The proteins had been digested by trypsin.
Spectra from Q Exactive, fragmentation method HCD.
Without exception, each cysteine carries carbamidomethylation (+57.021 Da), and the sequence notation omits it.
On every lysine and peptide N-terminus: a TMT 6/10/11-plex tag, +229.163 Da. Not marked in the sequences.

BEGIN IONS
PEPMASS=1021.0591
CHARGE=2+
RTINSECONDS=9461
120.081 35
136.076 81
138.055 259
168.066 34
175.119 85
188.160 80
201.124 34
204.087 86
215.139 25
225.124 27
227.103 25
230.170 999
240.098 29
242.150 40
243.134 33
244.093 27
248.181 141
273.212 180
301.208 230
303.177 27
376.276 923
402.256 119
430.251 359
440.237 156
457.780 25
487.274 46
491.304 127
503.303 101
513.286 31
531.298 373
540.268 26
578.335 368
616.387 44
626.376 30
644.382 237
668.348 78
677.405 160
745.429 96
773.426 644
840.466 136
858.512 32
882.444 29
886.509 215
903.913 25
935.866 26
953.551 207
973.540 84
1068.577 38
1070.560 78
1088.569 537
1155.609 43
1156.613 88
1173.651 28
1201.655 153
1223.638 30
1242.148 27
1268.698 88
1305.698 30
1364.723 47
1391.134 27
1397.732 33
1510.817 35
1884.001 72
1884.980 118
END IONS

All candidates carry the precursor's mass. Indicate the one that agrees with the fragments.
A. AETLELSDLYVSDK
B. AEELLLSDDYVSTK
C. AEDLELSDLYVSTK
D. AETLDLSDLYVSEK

AETLELSDLYVSDK, labeled A.

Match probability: 0.99
Peak annotations: immonium Y 136.076, int(LS) 201.124, int(TL) 215.139, int(LE-18) 225.124, intact tag 230.170, int(LE) 243.134, a1 273.212, b1 301.208, y1 376.276, a2 402.256, b2 430.251, y2 491.304, a3 503.303, b3-18 513.286, b3 531.298, y3 578.335, a4 616.387, b4-18 626.376, b4 644.382, y4 677.405, a5 745.429, b5 773.426, y5 840.466, a6 858.512, b6 886.509, y6 953.551, b7 973.540, y7 1068.577, b8-18 1070.560, b8 1088.569, y8 1155.609, a9 1173.651, b9 1201.655, y9 1268.698, b10 1364.723, y10 1397.732, y11 1510.817